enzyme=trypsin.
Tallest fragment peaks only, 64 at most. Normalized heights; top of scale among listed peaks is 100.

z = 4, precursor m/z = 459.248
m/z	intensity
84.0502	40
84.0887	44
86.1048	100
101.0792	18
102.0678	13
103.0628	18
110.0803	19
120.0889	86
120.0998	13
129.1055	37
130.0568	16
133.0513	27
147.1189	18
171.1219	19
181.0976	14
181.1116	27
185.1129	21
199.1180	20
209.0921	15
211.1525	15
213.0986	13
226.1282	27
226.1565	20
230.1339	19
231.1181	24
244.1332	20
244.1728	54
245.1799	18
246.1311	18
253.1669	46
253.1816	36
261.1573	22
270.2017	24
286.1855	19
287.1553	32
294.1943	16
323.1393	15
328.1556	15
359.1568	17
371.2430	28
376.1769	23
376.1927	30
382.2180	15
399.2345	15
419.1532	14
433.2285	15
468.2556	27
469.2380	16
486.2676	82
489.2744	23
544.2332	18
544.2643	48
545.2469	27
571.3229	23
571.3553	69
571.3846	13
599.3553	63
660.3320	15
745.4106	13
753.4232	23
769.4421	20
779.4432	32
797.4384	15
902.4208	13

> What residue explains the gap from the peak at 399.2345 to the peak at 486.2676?
The distance between the peaks is 87.0331, which fits the residue mass of serine (S), 87.0320.

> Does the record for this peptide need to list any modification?
Yes, the peptide bears carbamidomethylation on C11.

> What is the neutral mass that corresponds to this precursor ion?
1832.963 Da. Working: subtract the proton mass 1.00728 from the m/z, then multiply by 4.

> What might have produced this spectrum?
#1 IRESLPTIQFC[+57.0215]IDNK (0.99)

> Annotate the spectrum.
129.1055 y1-H2O; 244.1332 y2-NH3; 253.1669 b2-NH3; 261.1573 y2; 270.2017 b2; 359.1568 y3-NH3; 371.2430 a3; 376.1769 y3; 382.2180 b3-NH3; 399.2345 b3; 468.2556 b4-H2O; 469.2380 b4-NH3; 486.2676 b4; 489.2744 y4; 571.3553 a5; 599.3553 b5; 779.4432 b7-H2O; 797.4384 b7

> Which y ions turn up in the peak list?
y2, y3 and y4.

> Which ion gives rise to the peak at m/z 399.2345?
m/z: 399.2345 | Ion: b3 | Description: the first 3 residues (IRE), charge 1+